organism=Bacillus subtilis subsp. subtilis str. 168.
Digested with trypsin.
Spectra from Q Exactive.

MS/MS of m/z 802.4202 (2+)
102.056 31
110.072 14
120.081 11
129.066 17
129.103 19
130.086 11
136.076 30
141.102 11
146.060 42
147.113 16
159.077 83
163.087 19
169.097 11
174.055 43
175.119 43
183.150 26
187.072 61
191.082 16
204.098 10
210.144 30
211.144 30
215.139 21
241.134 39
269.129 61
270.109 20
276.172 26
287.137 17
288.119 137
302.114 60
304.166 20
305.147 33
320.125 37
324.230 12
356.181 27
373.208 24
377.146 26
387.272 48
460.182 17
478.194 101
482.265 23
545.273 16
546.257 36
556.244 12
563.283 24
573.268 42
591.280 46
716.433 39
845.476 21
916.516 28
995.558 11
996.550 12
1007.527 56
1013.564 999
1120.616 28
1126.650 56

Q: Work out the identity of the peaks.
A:
mz,ion
1013.564,y(9)+
288.119,b(3)+
478.194,b(4)+
159.077,b(2)+
187.072,internal GE
302.114,internal EW[+3.9949]-H2O
1126.650,y(10)+
387.272,y(3)+
591.280,b(5)+
175.119,y(1)+
573.268,b(5)-H2O+
716.433,y(6)+
320.125,internal EW[+3.9949]
102.056,imm(E)
211.144,internal LP
916.516,y(8)+
276.172,internal W[+3.9949]L-CO
377.146,internal GEW[+3.9949]
183.150,internal LP-CO
563.283,a(5)+
845.476,y(7)+
215.139,internal TL
270.109,b(3)-H2O+
304.166,internal W[+3.9949]L
460.182,b(4)-H2O+
995.558,y(9)-H2O+
141.102,internal PA-CO
169.097,internal PA

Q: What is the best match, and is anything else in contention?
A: TGEW[+3.9949]LPAETLDVIR
Match probability: 0.90
Next best: -

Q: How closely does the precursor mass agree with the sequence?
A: By calculation the m/z is 802.4199, which means an error of +0.3 ppm.

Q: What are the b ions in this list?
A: b2, b3, b4 and b5.

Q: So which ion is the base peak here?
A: The peak at m/z 1013.564 comes from y(9)+, that is, the last 9 residues (PAETLDVIR), charge 1+.